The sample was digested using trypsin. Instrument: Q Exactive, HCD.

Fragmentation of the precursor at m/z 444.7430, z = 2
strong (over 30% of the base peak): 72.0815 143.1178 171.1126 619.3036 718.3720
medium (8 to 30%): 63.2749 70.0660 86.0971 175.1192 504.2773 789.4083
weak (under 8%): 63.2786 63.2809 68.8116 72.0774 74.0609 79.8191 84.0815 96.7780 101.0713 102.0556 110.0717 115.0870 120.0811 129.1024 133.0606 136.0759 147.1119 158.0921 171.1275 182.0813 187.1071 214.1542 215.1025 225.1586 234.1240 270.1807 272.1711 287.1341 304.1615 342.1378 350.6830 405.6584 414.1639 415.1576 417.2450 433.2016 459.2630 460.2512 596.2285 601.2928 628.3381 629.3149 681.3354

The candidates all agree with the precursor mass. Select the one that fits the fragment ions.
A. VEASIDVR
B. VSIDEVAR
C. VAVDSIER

C, VAVDSIER. In terms of matched b and y ions, the counts are 2 for A, 3 for B and 9 for C.

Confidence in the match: 0.99
Assigned peaks:
- 72.0815: imm(V)
- 86.0971: imm(L/I)
- 102.0556: imm(E)
- 143.1178: a_2
- 158.0921: y_1-NH3
- 171.1126: b_2
- 175.1192: y_1
- 187.1071: VD-CO internal
- 215.1025: VD internal
- 270.1807: b_3
- 287.1341: y_2-NH3
- 304.1615: y_2
- 350.6830: y_6-H2O(2+)
- 417.2450: y_3
- 504.2773: y_4
- 601.2928: y_5-H2O
- 619.3036: y_5
- 718.3720: y_6
- 789.4083: y_7